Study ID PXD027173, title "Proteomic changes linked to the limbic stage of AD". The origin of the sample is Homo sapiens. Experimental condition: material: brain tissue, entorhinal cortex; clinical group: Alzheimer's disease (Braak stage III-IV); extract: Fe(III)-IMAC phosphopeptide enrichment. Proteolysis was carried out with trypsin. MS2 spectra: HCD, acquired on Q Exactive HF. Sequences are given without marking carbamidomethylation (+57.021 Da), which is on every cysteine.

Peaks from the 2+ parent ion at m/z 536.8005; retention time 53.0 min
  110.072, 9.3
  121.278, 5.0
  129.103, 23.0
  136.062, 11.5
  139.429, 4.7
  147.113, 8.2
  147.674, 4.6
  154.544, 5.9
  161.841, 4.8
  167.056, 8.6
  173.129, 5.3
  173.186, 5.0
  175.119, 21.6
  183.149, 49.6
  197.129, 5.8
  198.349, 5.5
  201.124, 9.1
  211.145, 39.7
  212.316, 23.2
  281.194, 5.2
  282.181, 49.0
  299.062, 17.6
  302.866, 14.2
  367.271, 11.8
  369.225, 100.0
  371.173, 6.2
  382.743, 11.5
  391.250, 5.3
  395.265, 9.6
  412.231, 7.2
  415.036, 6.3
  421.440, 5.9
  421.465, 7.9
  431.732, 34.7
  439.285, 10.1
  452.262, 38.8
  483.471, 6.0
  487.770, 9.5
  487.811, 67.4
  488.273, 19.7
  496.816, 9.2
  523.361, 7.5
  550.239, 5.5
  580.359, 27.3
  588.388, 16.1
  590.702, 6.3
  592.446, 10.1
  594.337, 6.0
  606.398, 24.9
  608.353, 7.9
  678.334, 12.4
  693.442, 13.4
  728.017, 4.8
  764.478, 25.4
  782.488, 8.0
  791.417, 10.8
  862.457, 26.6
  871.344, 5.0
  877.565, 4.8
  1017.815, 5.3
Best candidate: PLALKT[Phospho]PPR
Match probability: 99%
Molecular formula: C46H82N13O14P | Intensity explained: 67% | Backbone bonds with an ion: 7 of 8 | Species: Homo sapiens | Order taken from the database: none
Assigned peaks: 175.119 -> y1; 369.225 -> y3; 550.239 -> y4; 678.334 -> y5; 791.417 -> y6; 862.457 -> y7; 431.732 -> y7^2; 488.273 -> y8^2; 211.145 -> b2; 282.181 -> b3; 395.265 -> b4; 523.361 -> b5; 452.262 -> y4-H3PO4; 580.359 -> y5-H3PO4; 693.442 -> y6-H3PO4; 764.478 -> y7-H3PO4; 382.743 -> y7-H3PO4^2; 877.565 -> y8-H3PO4; 439.285 -> y8-H3PO4^2; 606.398 -> b6-H3PO4; 183.149 -> a2; 367.271 -> a4; 487.811 -> precursor-H3PO4^2